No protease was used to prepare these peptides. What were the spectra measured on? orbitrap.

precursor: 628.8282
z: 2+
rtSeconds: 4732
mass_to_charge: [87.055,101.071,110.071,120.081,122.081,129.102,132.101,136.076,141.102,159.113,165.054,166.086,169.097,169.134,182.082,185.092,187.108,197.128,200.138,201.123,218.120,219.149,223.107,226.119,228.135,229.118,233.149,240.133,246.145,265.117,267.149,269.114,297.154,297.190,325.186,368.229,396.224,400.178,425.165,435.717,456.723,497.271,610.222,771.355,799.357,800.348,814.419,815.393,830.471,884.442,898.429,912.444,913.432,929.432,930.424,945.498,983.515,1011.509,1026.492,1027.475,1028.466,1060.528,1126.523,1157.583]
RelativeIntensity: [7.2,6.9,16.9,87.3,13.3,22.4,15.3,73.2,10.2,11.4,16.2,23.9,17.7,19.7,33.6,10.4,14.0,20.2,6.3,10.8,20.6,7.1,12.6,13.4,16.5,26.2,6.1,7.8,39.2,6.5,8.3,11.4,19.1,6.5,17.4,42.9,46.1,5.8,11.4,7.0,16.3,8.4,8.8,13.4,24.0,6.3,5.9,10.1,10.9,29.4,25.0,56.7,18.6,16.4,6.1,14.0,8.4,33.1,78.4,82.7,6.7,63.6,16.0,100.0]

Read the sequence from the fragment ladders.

The precursor ion at m/z 628.8282 carries charge 2+, so its neutral mass is 1255.642 Da.

y ions in order from the C-terminus, measured from water plus a proton (19.018):
y1 132.101: +113.083 = L/I
y2 246.145: +114.044 = N
y? 830.471: +584.326 = a gap, left open
y? 945.498: +115.027 = D
y? 1060.528: +115.030 = D
y? 1157.583: +97.055 = P
How far from the last y ion to MH+? 99.07 = V

In the b series, reading runs from the N-terminus and begins at a proton (1.007):
b2 197.128: +196.121 = perhaps P + V (order unknown)
b? 898.429: +701.301 = a gap, left open
b? 1011.509: +113.080 = L/I
Gap from the last b ion to MH+ - H2O: 227.13 = perhaps A + R, or L/I + N, or Q + V (order unknown)

Given the precursor mass, the b ion at 898.429 and the y ion at 830.471 break bonds that are 471.24 apart: a gap, left open

Together the steps give VPDD[gap 471.24]LNL, with each open stretch written as its mass. Each L may be isoleucine.

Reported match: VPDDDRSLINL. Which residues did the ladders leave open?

DRSL weighs 471.244, for the gap of 471.24.
The whole peptide comes to 1255.641 Da, against 1255.642 measured.

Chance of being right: 99%
What each peak is: [(1157.583, "y(10)"), (1060.528, "y(9)"), (246.145, "y(2)"), (1011.509, "b(9)"), (229.118, "y(2)-NH3"), (898.429, "b(8)"), (197.128, "b(2)"), (169.134, "a(2)"), (228.135, "y(2)-H2O"), (132.101, "y(1)"), (945.498, "y(8)"), (830.471, "y(7)"), (983.515, "a(9)"), (87.055, "Imm-N")]